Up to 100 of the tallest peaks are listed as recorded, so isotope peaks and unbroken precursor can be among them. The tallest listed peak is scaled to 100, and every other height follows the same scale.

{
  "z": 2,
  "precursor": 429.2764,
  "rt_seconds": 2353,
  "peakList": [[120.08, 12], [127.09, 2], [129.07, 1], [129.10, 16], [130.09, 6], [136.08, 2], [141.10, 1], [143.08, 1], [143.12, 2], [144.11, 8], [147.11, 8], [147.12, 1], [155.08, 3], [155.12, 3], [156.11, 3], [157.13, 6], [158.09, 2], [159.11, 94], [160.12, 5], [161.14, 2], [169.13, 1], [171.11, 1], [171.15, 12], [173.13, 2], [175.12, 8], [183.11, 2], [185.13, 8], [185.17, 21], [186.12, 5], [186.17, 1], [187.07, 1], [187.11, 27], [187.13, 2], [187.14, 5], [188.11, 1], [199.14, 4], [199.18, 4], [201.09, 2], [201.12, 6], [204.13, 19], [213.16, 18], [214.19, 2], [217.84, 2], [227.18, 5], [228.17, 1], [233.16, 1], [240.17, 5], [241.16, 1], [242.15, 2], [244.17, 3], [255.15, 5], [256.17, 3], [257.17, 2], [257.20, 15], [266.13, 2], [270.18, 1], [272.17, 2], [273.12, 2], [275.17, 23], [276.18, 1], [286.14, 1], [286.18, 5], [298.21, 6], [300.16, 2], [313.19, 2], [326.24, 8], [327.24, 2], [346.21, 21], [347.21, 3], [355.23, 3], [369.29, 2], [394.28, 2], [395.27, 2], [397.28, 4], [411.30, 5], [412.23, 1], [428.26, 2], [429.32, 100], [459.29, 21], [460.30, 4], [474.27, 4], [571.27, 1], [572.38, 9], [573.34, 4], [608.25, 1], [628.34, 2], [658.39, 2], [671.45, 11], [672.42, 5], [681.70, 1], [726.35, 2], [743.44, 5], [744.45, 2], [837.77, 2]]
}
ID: SVVILAAGK
Certainty: 0.99
Competing matches: none found
Modified residues: none
Chemical formula: C39H72N10O11
Calculated mass: 856.5382 Da
Share of listed intensity explained: 55%
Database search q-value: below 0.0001
Source protein: Bifunctional protein GlmU (glmU, B4F0E9)
Residues: 7-15
Organism: Proteus mirabilis
Precursor neutral mass: 856.538 Da
Assignments: 129.07 internal AG, 129.10 y1-H2O, 130.09 y1-NH3, 143.08 internal AA, 147.11 y1, 157.13 internal LA-CO, 159.11 a2, 160.12 a2 13C, 185.13 internal LA, 185.17 internal VI-CO, 186.12 y2-H2O, 186.17 internal VI-CO 13C, 187.11 b2, 188.11 b2 13C, 199.18 internal IL-CO, 204.13 y2, 213.16 internal VI, 227.18 internal IL, 256.17 internal LAA, 275.17 y3, 276.18 y3 13C, 286.18 b3, 313.19 internal LAAG, 326.24 internal VIL, 327.24 internal VIL 13C, 346.21 y4, 347.21 y4 13C, 397.28 internal VILA, 459.29 y5, 460.30 y5 13C, 572.38 y6, 671.45 y7
Apparently also in the isolation window: VVVLFGEQHQK/3 at m/z 428.58, with 199.14 b2, 298.21 b3, 411.30 b4, 412.23 y3, 726.35 y6

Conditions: Organisms in this study: Candida albicans and Proteus mirabilis HI4320. Sample conditions: strain: HI4320; medium: KBM cell culture medium; treatment: none (unconditioned medium); time: 5 h. Proteolysis was carried out with trypsin. Acquisition was done on Q Exactive HF.